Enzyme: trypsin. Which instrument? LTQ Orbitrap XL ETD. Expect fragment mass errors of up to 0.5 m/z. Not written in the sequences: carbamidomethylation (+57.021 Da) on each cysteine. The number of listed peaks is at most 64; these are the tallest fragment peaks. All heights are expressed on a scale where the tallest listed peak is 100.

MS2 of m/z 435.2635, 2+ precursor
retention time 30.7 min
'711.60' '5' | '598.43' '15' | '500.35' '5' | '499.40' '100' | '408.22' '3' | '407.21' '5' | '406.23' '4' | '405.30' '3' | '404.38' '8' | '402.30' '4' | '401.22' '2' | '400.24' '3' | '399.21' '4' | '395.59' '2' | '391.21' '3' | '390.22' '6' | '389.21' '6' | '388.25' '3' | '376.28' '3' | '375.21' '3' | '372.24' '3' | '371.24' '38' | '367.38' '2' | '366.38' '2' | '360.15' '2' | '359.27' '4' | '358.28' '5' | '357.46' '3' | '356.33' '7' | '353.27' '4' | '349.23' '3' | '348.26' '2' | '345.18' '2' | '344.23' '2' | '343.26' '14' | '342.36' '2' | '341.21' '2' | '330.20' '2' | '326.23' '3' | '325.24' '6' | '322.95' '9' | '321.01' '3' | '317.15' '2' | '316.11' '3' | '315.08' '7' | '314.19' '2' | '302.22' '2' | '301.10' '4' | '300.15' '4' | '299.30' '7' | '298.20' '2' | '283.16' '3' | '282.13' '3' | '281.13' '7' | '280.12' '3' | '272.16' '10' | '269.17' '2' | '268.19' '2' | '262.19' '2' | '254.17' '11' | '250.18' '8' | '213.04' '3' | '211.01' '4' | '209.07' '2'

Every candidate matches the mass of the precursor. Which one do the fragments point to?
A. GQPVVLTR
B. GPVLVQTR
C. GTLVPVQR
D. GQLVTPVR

C, GTLVPVQR. Matched b and y ions stand at 4 for A, 5 for B, 10 for C and 5 for D.

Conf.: 0.99
Identified fragments: b3-H2O 254.17; b3 272.16; a4 343.26; b4-H2O 353.27; b4 371.24; b4 13C 372.24; y3 402.30; y4 499.40; y4 13C 500.35; y5 598.43; y6 711.60